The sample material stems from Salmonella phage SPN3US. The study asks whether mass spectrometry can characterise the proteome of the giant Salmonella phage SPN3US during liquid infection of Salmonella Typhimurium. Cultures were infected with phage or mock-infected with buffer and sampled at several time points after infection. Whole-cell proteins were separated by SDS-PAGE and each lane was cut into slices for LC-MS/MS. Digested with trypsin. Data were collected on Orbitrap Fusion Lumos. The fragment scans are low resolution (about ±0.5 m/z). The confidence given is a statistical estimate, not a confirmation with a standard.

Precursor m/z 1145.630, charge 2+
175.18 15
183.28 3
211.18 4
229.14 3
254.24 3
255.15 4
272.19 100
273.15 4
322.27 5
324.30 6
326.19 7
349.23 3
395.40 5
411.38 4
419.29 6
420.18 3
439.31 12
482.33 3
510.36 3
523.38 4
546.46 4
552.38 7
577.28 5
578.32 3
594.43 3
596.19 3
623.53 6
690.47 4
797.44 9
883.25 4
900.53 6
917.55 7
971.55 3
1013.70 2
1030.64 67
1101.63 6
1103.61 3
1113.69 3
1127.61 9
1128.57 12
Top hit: LLAIDRDPQAIAVAQTINDPR (confidence 90%)
Modified residues: none | Monoisotopic mass: 2289.2441 Da | Bond coverage: 6 of 20 | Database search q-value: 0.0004 | Precursor neutral mass: 2289.245 Da | Order not shown by the fragments: L1-I4, R6-D7, P8-A12, V13-D19
Ions assigned:
y1 175.18
y2-H2O 254.24
y2-NH3 255.15
y2 272.19
b4 411.38
b7 797.44
y16²⁺ 883.25
y9 1013.70